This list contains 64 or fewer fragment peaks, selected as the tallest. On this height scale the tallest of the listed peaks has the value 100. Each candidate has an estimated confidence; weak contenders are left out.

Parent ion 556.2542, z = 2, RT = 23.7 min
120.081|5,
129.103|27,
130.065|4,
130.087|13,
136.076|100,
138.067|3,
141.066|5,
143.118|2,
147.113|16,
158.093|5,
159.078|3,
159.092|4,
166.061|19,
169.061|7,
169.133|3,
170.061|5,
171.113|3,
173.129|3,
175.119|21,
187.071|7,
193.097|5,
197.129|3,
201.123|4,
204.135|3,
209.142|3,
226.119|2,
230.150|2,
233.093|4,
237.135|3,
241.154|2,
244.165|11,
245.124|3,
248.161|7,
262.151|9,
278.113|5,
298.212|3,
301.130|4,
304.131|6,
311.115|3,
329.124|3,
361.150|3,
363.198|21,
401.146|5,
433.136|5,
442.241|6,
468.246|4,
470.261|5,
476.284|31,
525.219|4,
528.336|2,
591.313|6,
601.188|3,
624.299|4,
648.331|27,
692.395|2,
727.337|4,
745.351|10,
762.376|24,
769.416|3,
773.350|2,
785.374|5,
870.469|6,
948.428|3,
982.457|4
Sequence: EGYNGDLTSR 80%; or EGYNGDITSR 15%
The sequence fits with Ile and with Leu.
Measured neutral mass: 1110.494 Da
Fragment annotation under the best match:
120.081|5 [n/a],
129.103|27 [n/a],
130.065|4 [n/a],
130.087|13 [n/a],
136.076|100 [Y immonium],
138.067|3 [n/a],
141.066|5 [n/a],
143.118|2 [n/a],
147.113|16 [n/a],
158.093|5 [y(1)-NH3],
159.078|3 [a(2)],
159.092|4 [n/a],
166.061|19 [n/a],
169.061|7 [b(2)-H2O],
169.133|3 [n/a],
170.061|5 [n/a],
171.113|3 [n/a],
173.129|3 [n/a],
175.119|21 [y(1)],
187.071|7 [b(2)],
193.097|5 [n/a],
197.129|3 [n/a],
201.123|4 [n/a],
204.135|3 [n/a],
209.142|3 [n/a],
226.119|2 [n/a],
230.150|2 [n/a],
233.093|4 [n/a],
237.135|3 [n/a],
241.154|2 [n/a],
244.165|11 [n/a],
245.124|3 [y(2)-NH3],
248.161|7 [n/a],
262.151|9 [y(2)],
278.113|5 [YN internal],
298.212|3 [n/a],
301.130|4 [n/a],
304.131|6 [n/a],
311.115|3 [n/a],
329.124|3 [n/a],
361.150|3 [n/a],
363.198|21 [y(3)],
401.146|5 [n/a],
433.136|5 [n/a],
442.241|6 [n/a],
468.246|4 [n/a],
470.261|5 [n/a],
476.284|31 [y(4)],
525.219|4 [n/a],
528.336|2 [n/a],
591.313|6 [y(5)],
601.188|3 [n/a],
624.299|4 [n/a],
648.331|27 [y(6)],
692.395|2 [n/a],
727.337|4 [n/a],
745.351|10 [y(7)-NH3],
762.376|24 [y(7)],
769.416|3 [n/a],
773.350|2 [n/a],
785.374|5 [n/a],
870.469|6 [n/a],
948.428|3 [n/a],
982.457|4 [y(9)]

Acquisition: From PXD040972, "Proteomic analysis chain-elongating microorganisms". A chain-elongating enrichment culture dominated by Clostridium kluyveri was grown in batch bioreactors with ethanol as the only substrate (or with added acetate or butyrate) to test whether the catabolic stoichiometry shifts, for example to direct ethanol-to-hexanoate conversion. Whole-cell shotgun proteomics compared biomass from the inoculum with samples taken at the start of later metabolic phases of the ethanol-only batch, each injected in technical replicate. Experimental condition: organism: Clostridium kluyveri-dominated enrichment culture; material: cell pellet; medium: mineral medium. The proteins had been digested by trypsin. Recorded with HCD fragmentation (instrument: Q Exactive).